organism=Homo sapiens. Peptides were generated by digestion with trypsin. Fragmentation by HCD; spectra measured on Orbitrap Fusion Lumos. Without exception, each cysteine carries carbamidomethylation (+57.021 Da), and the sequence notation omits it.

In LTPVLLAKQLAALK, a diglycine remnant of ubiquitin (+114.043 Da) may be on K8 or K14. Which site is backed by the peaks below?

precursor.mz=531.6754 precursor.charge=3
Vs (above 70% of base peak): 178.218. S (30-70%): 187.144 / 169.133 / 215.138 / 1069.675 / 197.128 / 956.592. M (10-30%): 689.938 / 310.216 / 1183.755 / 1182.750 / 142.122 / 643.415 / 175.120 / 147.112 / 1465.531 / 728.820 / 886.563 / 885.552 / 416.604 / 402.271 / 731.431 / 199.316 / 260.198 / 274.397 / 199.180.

So it is K8: LTPVLLAK(gg)QLAALK. The assignment to K8 agrees with y1 at 147.112, y4 at 402.271 and y6 at 643.415, while the assignment to K14 does not.

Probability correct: 99%
Ions assigned:
  147.112 y1
  260.198 y2
  402.271 y4
  643.415 y6
  885.552 y7
  956.592 y8
  1069.675 y9
  1182.750 y10
  689.938 y12++
  215.138 b2
  197.128 b2-H2O
  187.144 a2
  1183.755 y10 M+1